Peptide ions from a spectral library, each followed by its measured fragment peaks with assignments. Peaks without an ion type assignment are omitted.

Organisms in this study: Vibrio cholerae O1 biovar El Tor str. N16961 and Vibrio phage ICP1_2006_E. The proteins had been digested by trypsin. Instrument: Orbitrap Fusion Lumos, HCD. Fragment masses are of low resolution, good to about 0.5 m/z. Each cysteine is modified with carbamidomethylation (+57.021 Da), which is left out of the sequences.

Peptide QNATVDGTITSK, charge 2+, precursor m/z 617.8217
129.13:48% [y1-H2O]
147.10:31% [y1]
215.02:16% [a2]
216.07:20% [y2-H2O]
225.12:41% [b2-H2O]
226.05:63% [b2-NH3]
234.10:57% [y2]
243.10:25% [b2]
296.11:18% [b3-H2O]
297.02:25% [b3-NH3]
314.08:10% [b3]
335.16:100% [y3]
397.01:12% [b4-H2O]
398.11:16% [b4-NH3]
448.17:29% [y4]
606.22:39% [y6]
611.18:23% [b6-H2O]
721.19:32% [y7]
722.27:10% [y7 13C]
820.26:27% [y8]
How sure: confident, 99%

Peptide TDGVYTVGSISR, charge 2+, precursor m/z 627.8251
136.01:33% [immonium Y]
157.07:18% [y1-H2O]
175.06:21% [y1]
189.04:20% [a2]
217.03:57% [b2]
255.96:13% [b3-H2O]
262.02:10% [y2]
274.03:100% [b3]
345.08:29% [a4]
373.05:7% [b4]
375.03:13% [y3]
462.08:10% [y4]
519.14:37% [y5]
520.01:13% [y5 13C]
618.20:32% [y6]
701.23:8% [y7-H2O]
719.24:66% [y7]
720.11:10% [y7 13C]
864.29:11% [y8-H2O]
882.32:88% [y8]
883.32:22% [y8 13C]
1038.41:29% [y10]
How sure: confident, 99%